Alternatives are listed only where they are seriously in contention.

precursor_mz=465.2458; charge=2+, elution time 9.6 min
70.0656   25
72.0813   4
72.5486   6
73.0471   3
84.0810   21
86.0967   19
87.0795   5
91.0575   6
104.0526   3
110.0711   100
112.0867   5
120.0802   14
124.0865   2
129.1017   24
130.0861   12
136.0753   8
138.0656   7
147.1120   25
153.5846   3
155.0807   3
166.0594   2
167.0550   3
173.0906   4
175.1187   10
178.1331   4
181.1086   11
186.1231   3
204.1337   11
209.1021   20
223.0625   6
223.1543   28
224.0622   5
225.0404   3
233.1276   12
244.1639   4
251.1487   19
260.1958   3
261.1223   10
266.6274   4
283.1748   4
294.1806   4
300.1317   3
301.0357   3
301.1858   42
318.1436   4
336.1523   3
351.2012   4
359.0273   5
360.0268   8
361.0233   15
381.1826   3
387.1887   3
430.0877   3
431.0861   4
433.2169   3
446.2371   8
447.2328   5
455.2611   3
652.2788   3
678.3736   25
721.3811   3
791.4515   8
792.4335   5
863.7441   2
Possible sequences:
* HATAMASLK: 99%
Precursor mass error: -3.2 ppm
Backbone bonds with an ion: 5 of 8
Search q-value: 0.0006
Order taken from the database: T3-A4, M5-S7
What each peak is:
70.0656   25 (none)
72.0813   4 (none)
72.5486   6 (none)
73.0471   3 (none)
84.0810   21 (Imm-K-NH3)
86.0967   19 (Imm-L/I)
87.0795   5 (none)
91.0575   6 (none)
104.0526   3 (Imm-M)
110.0711   100 (Imm-H)
112.0867   5 (none)
120.0802   14 (none)
124.0865   2 (none)
129.1017   24 (y1-H2O)
130.0861   12 (y1-NH3)
136.0753   8 (none)
138.0656   7 (none)
147.1120   25 (y1)
153.5846   3 (none)
155.0807   3 (none)
166.0594   2 (none)
167.0550   3 (none)
173.0906   4 (none)
175.1187   10 (none)
178.1331   4 (none)
181.1086   11 (a2)
186.1231   3 (none)
204.1337   11 (none)
209.1021   20 (b2)
223.0625   6 (none)
223.1543   28 (none)
224.0622   5 (none)
225.0404   3 (none)
233.1276   12 (none)
244.1639   4 (none)
251.1487   19 (none)
260.1958   3 (y2)
261.1223   10 (none)
266.6274   4 (none)
283.1748   4 (none)
294.1806   4 (none)
300.1317   3 (none)
301.0357   3 (none)
301.1858   42 (none)
318.1436   4 (none)
336.1523   3 (none)
351.2012   4 (none)
359.0273   5 (none)
360.0268   8 (none)
361.0233   15 (none)
381.1826   3 (b4)
387.1887   3 (none)
430.0877   3 (none)
431.0861   4 (none)
433.2169   3 (none)
446.2371   8 (none)
447.2328   5 (none)
455.2611   3 (none)
652.2788   3 (b7-H2O)
678.3736   25 (none)
721.3811   3 (y7)
791.4515   8 (none)
792.4335   5 (y8)
863.7441   2 (none)

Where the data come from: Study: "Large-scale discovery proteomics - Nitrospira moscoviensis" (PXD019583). Organism: Nitrospira moscoviensis. Sample conditions: run type: fraction series; strain: M-1; genome: NZ_CP011801.1; material: cells; medium: NOB mineral salts medium with nitrite; setting: membrane bioreactor, steady state; extract: soluble protein fraction, high pH reversed-phase fractionated; fraction: high pH fraction 3. Protein cleavage by trypsin. The experiment used Q Exactive as its mass spectrometer.